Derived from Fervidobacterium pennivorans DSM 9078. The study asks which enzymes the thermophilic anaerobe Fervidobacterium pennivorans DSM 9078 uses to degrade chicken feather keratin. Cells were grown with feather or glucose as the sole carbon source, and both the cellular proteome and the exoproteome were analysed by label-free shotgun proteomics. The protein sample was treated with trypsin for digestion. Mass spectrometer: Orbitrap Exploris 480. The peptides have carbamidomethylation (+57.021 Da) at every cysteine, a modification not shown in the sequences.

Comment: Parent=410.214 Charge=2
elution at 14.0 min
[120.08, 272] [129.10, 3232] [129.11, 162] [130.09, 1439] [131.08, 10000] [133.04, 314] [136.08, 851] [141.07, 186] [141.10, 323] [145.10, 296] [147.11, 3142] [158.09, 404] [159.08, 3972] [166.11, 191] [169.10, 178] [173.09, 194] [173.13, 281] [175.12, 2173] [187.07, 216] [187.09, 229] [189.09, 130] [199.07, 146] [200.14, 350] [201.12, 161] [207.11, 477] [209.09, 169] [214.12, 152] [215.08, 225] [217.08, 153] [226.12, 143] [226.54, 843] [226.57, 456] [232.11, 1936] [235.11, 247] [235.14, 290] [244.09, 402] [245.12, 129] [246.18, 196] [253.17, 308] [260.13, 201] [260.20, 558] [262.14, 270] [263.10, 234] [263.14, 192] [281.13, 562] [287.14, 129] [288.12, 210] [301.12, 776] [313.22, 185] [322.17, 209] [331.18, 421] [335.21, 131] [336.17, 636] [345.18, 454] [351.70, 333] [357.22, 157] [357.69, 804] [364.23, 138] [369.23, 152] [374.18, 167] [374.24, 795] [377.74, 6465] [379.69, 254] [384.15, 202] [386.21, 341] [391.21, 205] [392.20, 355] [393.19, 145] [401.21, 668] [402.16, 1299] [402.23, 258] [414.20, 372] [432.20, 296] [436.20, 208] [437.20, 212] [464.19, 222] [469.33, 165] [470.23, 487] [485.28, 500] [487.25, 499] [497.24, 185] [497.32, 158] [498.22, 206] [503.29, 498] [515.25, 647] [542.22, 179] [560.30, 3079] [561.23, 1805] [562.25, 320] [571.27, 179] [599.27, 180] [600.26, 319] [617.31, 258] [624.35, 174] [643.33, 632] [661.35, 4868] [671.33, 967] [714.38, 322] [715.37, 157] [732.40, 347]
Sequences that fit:
  SATGENIK: 0.99
Modifications: none | Monoisotopic mass: 818.4134 Da | Intensity explained: 55% | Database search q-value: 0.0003 | Species: Fervidobacterium pennivorans | Neutral mass: 818.413 Da
Peak annotations: 147.11 y1+, 260.20 y2+, 374.24 y3+, 503.29 y4+, 560.30 y5+, 661.35 y6+, 331.18 y6++, 732.40 y7+, 159.08 b2+, 260.13 b3+, 129.10 y1-H2O+, 130.09 y1-NH3+, 357.22 y3-NH3+, 322.17 y6-H2O++, 714.38 y7-H2O+, 715.37 y7-NH3+, 357.69 y7-H2O++, 141.07 b2-H2O+, 542.22 b6-H2O+, 131.08 a2+, 401.21 precursor-H2O++, 145.10 internal AT-CO, 173.09 internal AT, 187.07 internal GE, 244.09 internal EN, 288.12 internal TGE, 301.12 internal GEN, 402.16 internal TGEN, 414.20 internal GENI